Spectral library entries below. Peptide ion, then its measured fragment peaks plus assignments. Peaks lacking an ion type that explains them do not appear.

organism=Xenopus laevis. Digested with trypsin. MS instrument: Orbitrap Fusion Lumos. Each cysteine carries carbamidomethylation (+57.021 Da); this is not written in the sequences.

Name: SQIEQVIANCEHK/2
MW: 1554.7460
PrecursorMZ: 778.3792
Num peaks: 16
101.071 3 Imm-Q
110.072 3 Imm-H
199.071 5 b2-NH3
216.098 100 b2
225.122 3 IE-H2O internal
243.133 8 IE internal
266.161 4 y2-H2O
284.170 12 y2
329.182 17 b3
371.193 9 QIE internal
458.226 5 b4
687.290 6 y5
758.324 12 y6
871.409 17 y7
970.468 9 y8
1227.572 8 y10
ID confidence: confident, 99%